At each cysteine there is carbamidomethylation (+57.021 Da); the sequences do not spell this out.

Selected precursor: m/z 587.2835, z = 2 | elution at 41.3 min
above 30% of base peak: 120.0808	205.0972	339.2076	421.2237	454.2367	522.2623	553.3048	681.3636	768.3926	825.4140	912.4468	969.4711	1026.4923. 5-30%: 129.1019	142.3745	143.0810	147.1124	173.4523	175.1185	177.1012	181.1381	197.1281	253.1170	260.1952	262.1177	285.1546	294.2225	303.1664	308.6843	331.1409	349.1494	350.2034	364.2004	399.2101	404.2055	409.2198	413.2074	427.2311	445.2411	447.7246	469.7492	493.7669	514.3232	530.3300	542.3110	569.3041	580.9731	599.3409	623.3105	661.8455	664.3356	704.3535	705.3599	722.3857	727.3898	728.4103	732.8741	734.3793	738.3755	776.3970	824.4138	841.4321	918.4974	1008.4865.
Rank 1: FGGSGSQVDSAR(+6.02) (near certain, 99%)
Modified residues: a heavy SILAC label on R12
Chemical formula: C41[13C]6H74N16O19
Explained intensity: 57%
Backbone bonds with an ion: 10 of 11
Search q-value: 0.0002
Protein's organism: Homo sapiens
Precursor neutral mass: 1172.552 Da
Ions assigned: 120.0808 (imm. F), 177.1012 (a2+), 181.1381 (y1+), 205.0972 (b2+), 262.1177 (b3+), 331.1409 (b4-H2O+), 339.2076 (y3+), 349.1494 (b4+), 404.2055 (y8-H2O++), 413.2074 (y8++), 447.7246 (y9-H2O++), 454.2367 (y4+), 553.3048 (y5+), 664.3356 (y6-NH3+), 681.3636 (y6+), 768.3926 (y7+), 825.4140 (y8+), 912.4468 (y9+), 969.4711 (y10+), 1008.4865 (y11-H2O+), 1026.4923 (y11+)

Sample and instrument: Source organism: Homo sapiens. Sample details: strain: HEK293T; material: cells; extract: FLAG pull-down of PP7-tagged RNA. Peptides were produced with trypsin as the protease. Peptides were fragmented with HCD and the spectra were recorded on Orbitrap Fusion.